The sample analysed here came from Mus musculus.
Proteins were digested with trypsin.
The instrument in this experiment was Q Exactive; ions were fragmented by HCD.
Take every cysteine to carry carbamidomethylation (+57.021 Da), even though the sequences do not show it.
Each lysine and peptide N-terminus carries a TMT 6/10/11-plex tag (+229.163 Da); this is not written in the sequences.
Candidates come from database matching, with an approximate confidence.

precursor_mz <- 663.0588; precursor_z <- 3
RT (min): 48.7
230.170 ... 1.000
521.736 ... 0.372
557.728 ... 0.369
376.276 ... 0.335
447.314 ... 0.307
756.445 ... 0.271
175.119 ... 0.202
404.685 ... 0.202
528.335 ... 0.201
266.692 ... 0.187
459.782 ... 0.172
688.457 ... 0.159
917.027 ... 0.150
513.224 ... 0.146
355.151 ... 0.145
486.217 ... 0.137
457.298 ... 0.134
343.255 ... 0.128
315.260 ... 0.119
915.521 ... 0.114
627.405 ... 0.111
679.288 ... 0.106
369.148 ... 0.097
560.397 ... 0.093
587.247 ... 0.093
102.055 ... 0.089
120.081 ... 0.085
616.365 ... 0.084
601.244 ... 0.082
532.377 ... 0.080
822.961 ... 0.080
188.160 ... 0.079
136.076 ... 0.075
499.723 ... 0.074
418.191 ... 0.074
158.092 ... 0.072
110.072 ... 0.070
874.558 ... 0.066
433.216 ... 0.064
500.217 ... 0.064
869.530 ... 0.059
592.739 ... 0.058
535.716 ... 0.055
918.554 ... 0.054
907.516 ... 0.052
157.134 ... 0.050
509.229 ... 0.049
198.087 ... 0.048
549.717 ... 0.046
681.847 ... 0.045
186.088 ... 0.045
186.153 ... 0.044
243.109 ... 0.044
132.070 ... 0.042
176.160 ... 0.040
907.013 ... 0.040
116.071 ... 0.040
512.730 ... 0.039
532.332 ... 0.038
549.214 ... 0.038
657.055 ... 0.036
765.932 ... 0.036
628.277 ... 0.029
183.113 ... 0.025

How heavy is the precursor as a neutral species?
1986.155 Da [(m/z − 1.00728) × 3].

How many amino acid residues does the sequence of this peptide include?
14 residues in total.

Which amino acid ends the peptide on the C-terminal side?
The residue is arginine (R).

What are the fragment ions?
m/z 175.119: y1 +R
m/z 532.377: y2 +K
m/z 266.692: y2²⁺
m/z 918.554: y6
m/z 459.782: y6²⁺
m/z 616.365: y9²⁺ +LAE
m/z 765.932: y12²⁺ +AVE
m/z 822.961: y13²⁺ +N
m/z 343.255: b1 +I
m/z 457.298: b2 +N
m/z 528.335: b3 +A
m/z 627.405: b4 +V
m/z 756.445: b5 +E
m/z 869.530: b6 +L
m/z 158.092: y1-NH3
m/z 315.260: a1
m/z 657.055: parent-H2O³⁺
m/z 102.055: imm E
m/z 230.170: cleaved tag

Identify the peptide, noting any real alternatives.
INAVELAEGSLEKR
Conf.: 99%
Could also be: none

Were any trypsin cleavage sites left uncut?
Missed cleavage count: 1; located after K13.

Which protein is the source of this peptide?
T-complex protein 11-like protein 1 (Tcp11l1, Q8BTG3), residues 90 to 103.